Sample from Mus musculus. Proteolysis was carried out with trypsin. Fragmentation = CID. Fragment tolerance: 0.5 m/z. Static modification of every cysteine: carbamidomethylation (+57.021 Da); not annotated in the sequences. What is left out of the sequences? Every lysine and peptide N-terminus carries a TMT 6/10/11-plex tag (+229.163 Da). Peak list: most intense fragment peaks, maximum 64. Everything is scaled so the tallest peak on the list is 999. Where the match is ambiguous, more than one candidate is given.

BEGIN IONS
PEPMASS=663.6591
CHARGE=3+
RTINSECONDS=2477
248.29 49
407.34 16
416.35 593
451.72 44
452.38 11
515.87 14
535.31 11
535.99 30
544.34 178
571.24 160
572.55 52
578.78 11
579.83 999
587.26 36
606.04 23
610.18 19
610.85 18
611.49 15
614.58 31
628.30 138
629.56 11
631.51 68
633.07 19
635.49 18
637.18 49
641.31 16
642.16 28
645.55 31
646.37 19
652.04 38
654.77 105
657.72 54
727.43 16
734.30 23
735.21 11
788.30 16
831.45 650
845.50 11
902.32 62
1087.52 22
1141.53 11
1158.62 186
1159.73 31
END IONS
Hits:
#1 TQLSEGNQAPPTGCSGR [very high]
Modifications: only the fixed ones
Molecular formula: C77[13C]4H134N25[15N]O30S
Precursor mass error: -1.5 ppm
Backbone bonds with an ion: 4 of 16
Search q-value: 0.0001
Protein: Kinesin-like protein KIFC2 (Kifc2, O08672)
Protein positions: 386-402
Protein's organism: Mus musculus
Precursor neutral mass: 1987.955 Da
Fragment ions: 579.83 -> b9 2+ | 831.45 -> y8 | 416.35 -> y8 2+ | 1158.62 -> b9 | 544.34 -> a3 or b8 2+ | 571.24 -> b9-H2O 2+ or b9-NH3 2+ | 628.30 -> b10 2+ | 902.32 -> y9 | 637.18 -> y6 | 451.72 -> y9 2+ | 1159.73 -> b9 M+1 | 734.30 -> y7 | 1087.52 -> b8 | 735.21 -> y7 M+1